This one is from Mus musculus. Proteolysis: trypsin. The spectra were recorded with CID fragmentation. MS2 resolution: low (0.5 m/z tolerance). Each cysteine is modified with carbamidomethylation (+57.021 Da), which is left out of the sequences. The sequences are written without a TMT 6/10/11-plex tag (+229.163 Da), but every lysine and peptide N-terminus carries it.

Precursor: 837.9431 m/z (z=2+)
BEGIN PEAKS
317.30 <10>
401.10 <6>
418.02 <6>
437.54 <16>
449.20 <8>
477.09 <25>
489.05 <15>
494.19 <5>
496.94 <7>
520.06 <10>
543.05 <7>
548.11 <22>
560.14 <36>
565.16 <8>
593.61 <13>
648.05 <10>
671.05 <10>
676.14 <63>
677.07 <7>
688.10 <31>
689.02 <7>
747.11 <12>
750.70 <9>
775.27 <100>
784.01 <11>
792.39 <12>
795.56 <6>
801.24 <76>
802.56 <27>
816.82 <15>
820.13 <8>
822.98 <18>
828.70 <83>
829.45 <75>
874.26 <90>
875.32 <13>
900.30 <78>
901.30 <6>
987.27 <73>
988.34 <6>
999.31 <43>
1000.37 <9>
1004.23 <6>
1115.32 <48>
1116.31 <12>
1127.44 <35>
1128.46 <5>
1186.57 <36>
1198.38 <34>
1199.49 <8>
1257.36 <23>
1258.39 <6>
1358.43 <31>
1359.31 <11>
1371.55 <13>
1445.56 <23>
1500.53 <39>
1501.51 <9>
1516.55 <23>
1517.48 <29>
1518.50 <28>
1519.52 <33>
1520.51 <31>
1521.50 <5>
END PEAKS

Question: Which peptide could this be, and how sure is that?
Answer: SCAQVVLQAANER [confident]

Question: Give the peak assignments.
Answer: 418.02: y3; 489.05: y4; 560.14: y5; 688.10: y6; 801.24: y7; 900.30: y8; 999.31: y9; 1127.44: y10; 1198.38: y11; 1358.43: y12; 477.09: b2; 548.11: b3; 676.14: b4; 775.27: b5; 874.26: b6; 987.27: b7; 1115.32: b8; 1186.57: b9; 1257.36: b10; 1371.55: b11; 1500.53: b12; 543.05: y5-NH3; 449.20: a2; 520.06: a3; 648.05: a4; 747.11: a5; 671.05: y6-NH3 or y12-H2O++; 828.70: p-H2O++; 677.07: b4 13C; 689.02: y6 13C; 875.32: b6 13C; 901.30: y8 13C; 988.34: b7 13C; 1000.37: y9 13C; 1116.31: b8 13C; 1128.46: y10 13C; 1199.49: y11 13C; 1258.39: b10 13C; 1359.31: y12 13C; 1501.51: b12 13C

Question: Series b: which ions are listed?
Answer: b2, b3, b4, b5, b6, b7, b8, b9, b10, b11 and b12.